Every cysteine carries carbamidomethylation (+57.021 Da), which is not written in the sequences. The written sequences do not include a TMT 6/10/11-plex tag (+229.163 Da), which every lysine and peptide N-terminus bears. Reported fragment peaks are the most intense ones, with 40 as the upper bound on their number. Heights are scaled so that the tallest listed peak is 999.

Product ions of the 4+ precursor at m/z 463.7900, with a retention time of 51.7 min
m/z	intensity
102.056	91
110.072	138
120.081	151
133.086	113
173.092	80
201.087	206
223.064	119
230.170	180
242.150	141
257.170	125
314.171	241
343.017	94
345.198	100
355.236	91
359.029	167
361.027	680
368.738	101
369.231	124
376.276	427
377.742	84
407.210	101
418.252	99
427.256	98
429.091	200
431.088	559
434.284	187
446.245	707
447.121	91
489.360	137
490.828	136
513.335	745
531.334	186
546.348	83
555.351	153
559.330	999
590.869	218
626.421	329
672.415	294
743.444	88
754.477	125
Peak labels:
y1 +K: 376.276
y2 +H: 513.335
y2²⁺: 257.170
y3 +I: 626.421
y4 +Q: 754.477
y4²⁺: 377.742
y5²⁺ +L: 434.284
y6²⁺ +L: 490.828
y7²⁺ +E: 555.351
y8²⁺ +A: 590.869
b1 +D: 345.198
b2 +T: 446.245
b3 +I: 559.330
b4 +L: 672.415
b5 +A: 743.444
y4-NH3²⁺: 369.231
y7-H2O²⁺: 546.348
a2: 418.252
a3: 531.334
AE-CO internal: 173.092
AE internal: 201.087
LQ internal: 242.150
LAE internal: 314.171
LLQ internal: 355.236
ILAE internal: 427.256
E immonium: 102.056
H immonium: 110.072
whole tag: 230.170
Suggested sequence: DTILAELLQIHK
Estimated confidence: 99%
Molecular formula: C79[13C]8H148N18[15N]2O23; Monoisotopic mass: 1851.1235 Da; Neutral mass: 1851.131 Da

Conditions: Material from Rattus norvegicus was analysed. Sample details: material: adenohypophysis; multiplexed conditions: negative control and GnRH (gonadorelin) treated. The proteins were cleaved with trypsin. Instrument = Q Exactive HF; fragmentation = HCD.